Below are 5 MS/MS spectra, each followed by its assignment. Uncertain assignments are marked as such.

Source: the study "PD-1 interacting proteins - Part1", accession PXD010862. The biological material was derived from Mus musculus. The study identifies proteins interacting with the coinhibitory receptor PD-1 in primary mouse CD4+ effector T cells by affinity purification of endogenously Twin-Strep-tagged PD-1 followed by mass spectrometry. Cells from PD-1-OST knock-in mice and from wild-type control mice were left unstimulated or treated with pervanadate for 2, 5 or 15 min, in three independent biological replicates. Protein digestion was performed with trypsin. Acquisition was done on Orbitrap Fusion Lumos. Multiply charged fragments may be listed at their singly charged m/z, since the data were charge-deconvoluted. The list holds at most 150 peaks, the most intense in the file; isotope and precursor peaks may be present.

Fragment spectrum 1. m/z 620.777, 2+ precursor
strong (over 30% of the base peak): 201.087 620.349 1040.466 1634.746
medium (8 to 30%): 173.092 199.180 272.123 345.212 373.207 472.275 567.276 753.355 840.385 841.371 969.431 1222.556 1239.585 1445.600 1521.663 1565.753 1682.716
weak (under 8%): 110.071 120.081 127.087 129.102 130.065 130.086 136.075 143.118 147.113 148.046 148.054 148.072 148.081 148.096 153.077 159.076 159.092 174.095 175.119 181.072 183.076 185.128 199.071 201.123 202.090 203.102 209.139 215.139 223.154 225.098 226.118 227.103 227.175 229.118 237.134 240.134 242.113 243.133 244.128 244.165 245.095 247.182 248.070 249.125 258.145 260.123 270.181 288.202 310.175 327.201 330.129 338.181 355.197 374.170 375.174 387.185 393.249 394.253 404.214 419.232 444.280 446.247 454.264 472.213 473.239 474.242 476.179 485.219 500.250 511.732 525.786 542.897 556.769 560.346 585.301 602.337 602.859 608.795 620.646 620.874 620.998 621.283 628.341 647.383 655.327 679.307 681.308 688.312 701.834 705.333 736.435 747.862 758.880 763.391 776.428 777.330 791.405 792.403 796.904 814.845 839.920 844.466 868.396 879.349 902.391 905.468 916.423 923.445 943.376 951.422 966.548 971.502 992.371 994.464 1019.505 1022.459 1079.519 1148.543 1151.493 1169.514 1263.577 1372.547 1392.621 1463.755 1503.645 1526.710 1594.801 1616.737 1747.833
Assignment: AEAESWYQT(+27.99)K, very likely, 90%
PTMs: formylation on T9; Intensity explained: 31%; Bonds covered: 8 of 9; Neutral mass: 1239.539 Da
Fragment annotation:
ion	m/z
y1-H2O	129.102
y1-NH3	130.086
immonium Y	136.075
y1	147.113
immonium W	159.092
a2	173.092
a2 13C	174.095
b2-H2O	183.076
b2	201.087
b2 13C	202.090
a3	244.128
y2-H2O	258.145
b3	272.123
int. EAE	330.129
y3-NH3	387.185
y3	404.214
y7 2+	485.219
y8-H2O 2+	511.732
y4	567.276
y5	753.355
y6	840.385
y7-H2O	951.422
y7	969.431
y8-H2O	1022.459
y8	1040.466
y9-H2O	1151.493
y9	1169.514

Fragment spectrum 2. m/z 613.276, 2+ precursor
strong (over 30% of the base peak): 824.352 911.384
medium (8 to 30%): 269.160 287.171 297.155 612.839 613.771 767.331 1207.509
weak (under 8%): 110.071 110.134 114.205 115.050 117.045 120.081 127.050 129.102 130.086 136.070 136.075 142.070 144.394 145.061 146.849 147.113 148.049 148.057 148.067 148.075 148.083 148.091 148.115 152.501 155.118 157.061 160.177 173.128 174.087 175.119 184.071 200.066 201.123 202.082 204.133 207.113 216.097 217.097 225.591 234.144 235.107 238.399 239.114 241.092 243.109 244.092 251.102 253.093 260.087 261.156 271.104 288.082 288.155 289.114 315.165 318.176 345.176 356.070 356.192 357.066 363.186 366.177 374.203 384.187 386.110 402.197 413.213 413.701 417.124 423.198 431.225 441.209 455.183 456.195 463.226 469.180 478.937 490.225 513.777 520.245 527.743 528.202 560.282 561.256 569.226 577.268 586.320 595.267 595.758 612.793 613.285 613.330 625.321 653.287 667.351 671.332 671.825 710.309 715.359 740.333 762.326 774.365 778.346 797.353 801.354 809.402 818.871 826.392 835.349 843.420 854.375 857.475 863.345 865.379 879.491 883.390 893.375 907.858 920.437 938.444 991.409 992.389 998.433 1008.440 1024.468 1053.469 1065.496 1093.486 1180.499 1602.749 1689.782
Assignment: GGSISGGGYGS(+27.99)GGGK, very likely, 85%
PTMs: formylation on S11; Intensity explained: 61%; Bonds covered: 12 of 14; From protein: Keratin, type II cytoskeletal 2 epidermal (KRT2, P35908); Protein's organism: Homo sapiens; Neutral mass: 1224.537 Da
Fragment annotation:
ion	m/z
b2	115.050
int. GS-H2O	127.050
y1-H2O	129.102
y1-NH3	130.086
immonium Y	136.075
int. GS	145.061
y1	147.113
int. SI-CO	173.128
a3	174.087
b3-H2O	184.071
int. SI	201.123
b3	202.082
y2	204.133
y3	261.156
a4	287.171
int. SIS	288.155
b4-H2O	297.155
b4	315.165
y4	318.176
int. GSIS	345.176
a5	374.203
b5-H2O	384.187
b5	402.197
b6-H2O	441.209
y11 2+	456.195
y6	490.225
y7	653.287
y8	710.309
y9	767.331
y10	824.352
y11-H2O	893.375
y11	911.384
y12	1024.468
y13-H2O	1093.486

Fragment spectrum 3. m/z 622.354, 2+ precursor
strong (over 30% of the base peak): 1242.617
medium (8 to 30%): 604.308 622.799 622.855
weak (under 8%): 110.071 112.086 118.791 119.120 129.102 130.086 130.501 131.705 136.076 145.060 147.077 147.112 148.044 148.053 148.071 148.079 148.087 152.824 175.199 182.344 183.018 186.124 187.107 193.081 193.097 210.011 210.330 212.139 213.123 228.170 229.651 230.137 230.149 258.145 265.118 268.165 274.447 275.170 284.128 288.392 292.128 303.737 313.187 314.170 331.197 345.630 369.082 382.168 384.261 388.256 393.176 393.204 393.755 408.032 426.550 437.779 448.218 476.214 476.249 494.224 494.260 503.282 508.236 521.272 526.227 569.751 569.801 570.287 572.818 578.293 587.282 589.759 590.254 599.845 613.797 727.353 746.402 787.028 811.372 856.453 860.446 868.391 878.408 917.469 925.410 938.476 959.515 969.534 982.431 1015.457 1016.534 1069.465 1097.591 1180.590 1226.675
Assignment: (+57.02)-VKVNKDDIQK, long shot, 25%; VK(+57.02)VNKDDIQK, long shot, 15%
Neutral mass: 1242.693 Da
Fragment annotation under the best match:
ion	m/z
a1	129.102
y1-NH3	130.086
y1	147.112
y2-NH3	258.145
b2-NH3	268.165
y2	275.170
b3	384.261
y3	388.256
y4	503.282
y6	746.402
b7	856.453
y7	860.446
y8	959.515
b8	969.534
b9	1097.591

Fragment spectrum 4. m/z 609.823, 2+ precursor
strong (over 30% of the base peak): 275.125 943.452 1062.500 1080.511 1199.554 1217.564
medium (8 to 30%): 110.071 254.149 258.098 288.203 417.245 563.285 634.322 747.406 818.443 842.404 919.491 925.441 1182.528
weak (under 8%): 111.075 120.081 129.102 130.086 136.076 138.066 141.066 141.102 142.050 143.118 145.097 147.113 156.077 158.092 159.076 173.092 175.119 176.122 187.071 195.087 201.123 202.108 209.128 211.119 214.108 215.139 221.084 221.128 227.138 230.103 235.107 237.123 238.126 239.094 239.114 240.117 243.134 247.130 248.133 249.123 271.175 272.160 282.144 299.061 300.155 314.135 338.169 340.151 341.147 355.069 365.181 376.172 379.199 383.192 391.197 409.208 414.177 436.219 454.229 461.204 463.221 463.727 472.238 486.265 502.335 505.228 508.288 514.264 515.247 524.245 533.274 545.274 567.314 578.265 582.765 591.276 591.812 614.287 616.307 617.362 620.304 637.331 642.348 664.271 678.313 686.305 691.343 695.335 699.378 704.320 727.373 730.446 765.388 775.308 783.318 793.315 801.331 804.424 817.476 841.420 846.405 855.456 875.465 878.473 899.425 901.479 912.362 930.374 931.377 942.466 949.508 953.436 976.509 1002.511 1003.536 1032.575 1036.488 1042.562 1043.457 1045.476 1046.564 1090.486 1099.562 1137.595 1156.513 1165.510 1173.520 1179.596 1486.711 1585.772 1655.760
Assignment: (+57.02)-EITALAPSTMK, long shot, 35%
Neutral mass: 1217.631 Da
Fragment annotation:
ion	m/z
y1-H2O	129.102
y1-NH3	130.086
y1	147.113
a1	159.076
b1	187.071
a2	272.160
y5 2+	282.144
b2	300.155
y3	379.199
b3-H2O	383.192
b4-H2O	454.229
b4	472.238
y5-H2O	545.274
y5	563.285
b5-H2O	567.314
y6-H2O	616.307
y6	634.322
y7	747.406
y8	818.443
y9-H2O	901.479
y9	919.491
y10	1032.575

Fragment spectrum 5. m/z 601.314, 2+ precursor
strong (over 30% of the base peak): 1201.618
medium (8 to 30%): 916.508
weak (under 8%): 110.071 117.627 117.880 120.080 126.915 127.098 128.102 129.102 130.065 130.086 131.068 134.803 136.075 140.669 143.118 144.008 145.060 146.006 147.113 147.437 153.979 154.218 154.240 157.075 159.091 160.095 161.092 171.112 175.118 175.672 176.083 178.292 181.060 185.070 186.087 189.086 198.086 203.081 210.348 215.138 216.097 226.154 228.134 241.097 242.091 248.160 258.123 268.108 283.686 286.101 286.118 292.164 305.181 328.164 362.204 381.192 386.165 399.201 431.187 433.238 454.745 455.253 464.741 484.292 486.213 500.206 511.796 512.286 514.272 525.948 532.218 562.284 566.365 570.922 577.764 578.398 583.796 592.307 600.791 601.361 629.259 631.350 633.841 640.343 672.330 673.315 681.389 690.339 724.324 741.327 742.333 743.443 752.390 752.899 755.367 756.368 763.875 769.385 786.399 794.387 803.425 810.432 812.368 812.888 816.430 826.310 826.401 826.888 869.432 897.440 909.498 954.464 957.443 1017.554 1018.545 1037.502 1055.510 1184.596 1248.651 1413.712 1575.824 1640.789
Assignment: (+27.99)-WALLQEQGTK, very likely, 85%
PTMs: formylation on the N-terminus; Intensity explained: 81%; Bonds covered: 8 of 9; Neutral mass: 1200.613 Da
Fragment annotation:
ion	m/z
y1-H2O	129.102
y1-NH3	130.086
y1	147.113
immonium W	159.091
immonium W 13C	160.095
y2	248.160
a2	258.123
b2-H2O	268.108
b2	286.118
y3	305.181
b3-H2O	381.192
int. QEQ	386.165
b3	399.201
y4	433.238
a4	484.292
b4	512.286
y5	562.284
precursor-H2O 2+	592.307
b5	640.343
y6-H2O	672.330
y6-NH3	673.315
y6	690.339
b6	769.385
y7-NH3	786.399
y7	803.425
b7	897.440
y8	916.508
b8	954.464
b9-H2O	1037.502
b9	1055.510
precursor	1201.618